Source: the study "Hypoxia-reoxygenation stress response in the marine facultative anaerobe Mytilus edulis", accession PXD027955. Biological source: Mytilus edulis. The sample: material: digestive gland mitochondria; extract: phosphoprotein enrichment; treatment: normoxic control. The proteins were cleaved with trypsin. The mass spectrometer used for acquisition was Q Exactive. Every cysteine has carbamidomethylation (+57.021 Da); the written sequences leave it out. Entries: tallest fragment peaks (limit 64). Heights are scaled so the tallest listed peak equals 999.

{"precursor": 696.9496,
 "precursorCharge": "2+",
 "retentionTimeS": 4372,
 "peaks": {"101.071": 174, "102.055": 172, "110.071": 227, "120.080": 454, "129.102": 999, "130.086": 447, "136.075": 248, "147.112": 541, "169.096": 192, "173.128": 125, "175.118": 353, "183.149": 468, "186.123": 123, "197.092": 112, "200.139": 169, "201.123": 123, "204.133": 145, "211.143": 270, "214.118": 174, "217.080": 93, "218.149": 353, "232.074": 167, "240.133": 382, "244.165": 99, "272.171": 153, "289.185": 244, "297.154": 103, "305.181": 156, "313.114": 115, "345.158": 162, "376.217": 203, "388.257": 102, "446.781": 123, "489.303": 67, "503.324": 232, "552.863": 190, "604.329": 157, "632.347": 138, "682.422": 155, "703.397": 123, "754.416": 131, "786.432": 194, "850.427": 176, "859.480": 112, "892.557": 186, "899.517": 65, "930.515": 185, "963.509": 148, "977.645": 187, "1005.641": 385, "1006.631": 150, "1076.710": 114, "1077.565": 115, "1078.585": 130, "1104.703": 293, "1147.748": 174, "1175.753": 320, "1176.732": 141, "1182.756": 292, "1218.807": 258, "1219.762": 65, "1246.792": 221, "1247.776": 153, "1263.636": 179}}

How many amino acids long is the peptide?
A total of 13 residues.

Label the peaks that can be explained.
129.10 y1-H2O+, 130.09 y1-NH3+, 147.11 y1+, 183.15 a2+, 200.14 y2-H2O+, 201.12 y2-NH3+, 211.14 b2+, 218.15 y2+, 289.19 y3+, 388.26 y4+, 446.78 b8++, 503.32 b9++, 552.86 b10++, 682.42 b6+, 892.56 b8+, 977.65 a9+, 1005.64 b9+, 1076.71 a10+, 1104.70 b10+, 1147.75 a11+, 1175.75 b11+, 1182.76 y11+, 1246.79 b12+

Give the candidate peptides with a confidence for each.
PLTTLRPLIVAAK
Estimated confidence: 0.99

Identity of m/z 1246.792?
m/z 1246.792, ion b12+, the first 12 residues (PLTTLRPLIVAA), charge 1+.

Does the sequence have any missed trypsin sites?
Missed sites: 0.